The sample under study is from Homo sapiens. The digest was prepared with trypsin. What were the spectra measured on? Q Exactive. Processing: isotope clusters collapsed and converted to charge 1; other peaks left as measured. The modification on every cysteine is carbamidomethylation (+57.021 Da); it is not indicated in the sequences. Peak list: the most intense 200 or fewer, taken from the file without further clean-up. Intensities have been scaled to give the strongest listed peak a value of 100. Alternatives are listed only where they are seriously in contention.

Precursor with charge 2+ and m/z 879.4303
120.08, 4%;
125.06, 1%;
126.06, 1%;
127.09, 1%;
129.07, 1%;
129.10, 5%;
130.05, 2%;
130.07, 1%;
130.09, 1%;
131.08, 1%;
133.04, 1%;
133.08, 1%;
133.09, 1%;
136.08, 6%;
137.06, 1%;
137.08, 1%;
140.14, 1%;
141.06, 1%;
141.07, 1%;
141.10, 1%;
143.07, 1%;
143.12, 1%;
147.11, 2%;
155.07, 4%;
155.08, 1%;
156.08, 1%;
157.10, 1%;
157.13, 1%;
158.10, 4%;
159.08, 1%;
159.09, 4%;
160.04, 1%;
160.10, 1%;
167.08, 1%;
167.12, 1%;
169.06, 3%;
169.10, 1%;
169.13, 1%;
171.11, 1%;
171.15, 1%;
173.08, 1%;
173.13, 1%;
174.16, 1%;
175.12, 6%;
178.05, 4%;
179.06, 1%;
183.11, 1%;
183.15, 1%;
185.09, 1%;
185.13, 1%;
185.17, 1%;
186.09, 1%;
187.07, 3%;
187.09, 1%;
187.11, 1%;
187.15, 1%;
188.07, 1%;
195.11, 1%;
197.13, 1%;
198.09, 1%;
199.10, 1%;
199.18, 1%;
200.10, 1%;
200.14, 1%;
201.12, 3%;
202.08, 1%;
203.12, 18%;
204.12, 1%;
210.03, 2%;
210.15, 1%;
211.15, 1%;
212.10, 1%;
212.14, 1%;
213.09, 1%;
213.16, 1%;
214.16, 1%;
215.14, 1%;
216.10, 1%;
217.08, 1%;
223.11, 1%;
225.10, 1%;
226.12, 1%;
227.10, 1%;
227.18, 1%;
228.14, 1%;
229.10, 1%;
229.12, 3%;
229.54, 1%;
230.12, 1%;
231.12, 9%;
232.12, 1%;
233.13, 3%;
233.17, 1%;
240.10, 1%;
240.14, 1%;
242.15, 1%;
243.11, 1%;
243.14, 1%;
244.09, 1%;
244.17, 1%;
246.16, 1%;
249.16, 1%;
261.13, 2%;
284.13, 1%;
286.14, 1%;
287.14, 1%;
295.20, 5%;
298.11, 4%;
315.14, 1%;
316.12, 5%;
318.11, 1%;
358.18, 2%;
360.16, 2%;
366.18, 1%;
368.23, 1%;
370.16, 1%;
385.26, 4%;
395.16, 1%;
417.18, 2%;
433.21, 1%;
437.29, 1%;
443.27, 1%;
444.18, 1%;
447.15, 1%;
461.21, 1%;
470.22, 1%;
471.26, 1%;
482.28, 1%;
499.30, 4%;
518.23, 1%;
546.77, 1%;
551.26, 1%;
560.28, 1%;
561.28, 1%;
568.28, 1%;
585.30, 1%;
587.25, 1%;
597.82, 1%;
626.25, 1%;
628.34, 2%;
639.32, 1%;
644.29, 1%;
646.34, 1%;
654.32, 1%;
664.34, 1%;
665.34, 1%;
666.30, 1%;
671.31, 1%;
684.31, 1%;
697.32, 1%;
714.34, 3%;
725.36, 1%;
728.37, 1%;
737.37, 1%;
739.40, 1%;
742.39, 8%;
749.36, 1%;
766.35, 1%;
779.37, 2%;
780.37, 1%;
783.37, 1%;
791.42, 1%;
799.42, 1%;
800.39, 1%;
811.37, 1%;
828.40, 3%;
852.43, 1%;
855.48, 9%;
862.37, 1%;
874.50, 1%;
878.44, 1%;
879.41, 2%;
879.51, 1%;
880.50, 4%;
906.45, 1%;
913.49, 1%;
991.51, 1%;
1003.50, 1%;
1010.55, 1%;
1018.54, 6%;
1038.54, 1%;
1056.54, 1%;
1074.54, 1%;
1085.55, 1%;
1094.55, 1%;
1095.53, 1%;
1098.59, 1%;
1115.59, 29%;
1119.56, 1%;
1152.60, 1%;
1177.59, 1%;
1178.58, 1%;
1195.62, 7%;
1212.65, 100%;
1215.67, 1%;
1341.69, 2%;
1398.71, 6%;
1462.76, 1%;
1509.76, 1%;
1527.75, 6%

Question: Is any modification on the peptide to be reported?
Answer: No modification to report.

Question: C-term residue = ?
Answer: That is arginine (R).

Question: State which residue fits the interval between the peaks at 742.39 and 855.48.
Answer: The gap comes to 113.09. The residue that fits is leucine or isoleucine (L/I), residue mass 113.08.

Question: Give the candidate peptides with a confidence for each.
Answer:
#1 MVEGEPPYLNENPLR | 99%

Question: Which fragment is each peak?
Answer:
136.08: imm(Y)
137.08: imm(Y) 13C
159.08: internal-EG-CO
167.12: internal-PP-CO
169.06: internal-EG-H2O
175.12: y1
183.15: internal-PL-CO
187.07: internal-EG
195.11: internal-PP
200.14: internal-LN-CO
201.12: internal-VE-CO
203.12: a2
204.12: a2 13C
211.15: internal-PL
212.10: internal-NP
216.10: internal-NE-CO
227.10: internal-EP
228.14: internal-LN
229.12: internal-VE
231.12: b2
232.12: b2 13C
233.13: internal-PY-CO
244.09: internal-NE
261.13: internal-PY
284.13: internal-GEP
286.14: internal-VEG
298.11: internal-EGE-H2O
316.12: internal-EGE
358.18: internal-PPY
360.16: b3
368.23: y3-NH3
385.26: y3
417.18: b4
471.26: internal-PPYL
482.28: y4-NH3
499.30: y4
585.30: internal-PPYLN
597.82: y10-H2O++
628.34: y5
725.36: y6-NH3
742.39: y6
855.48: y7
1018.54: y8
1115.59: y9
1195.62: y10-NH3
1212.65: y10
1341.69: y11
1398.71: y12
1527.75: y13

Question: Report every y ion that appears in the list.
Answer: y1, y3, y4, y5, y6, y7, y8, y9, y10, y11, y12 and y13.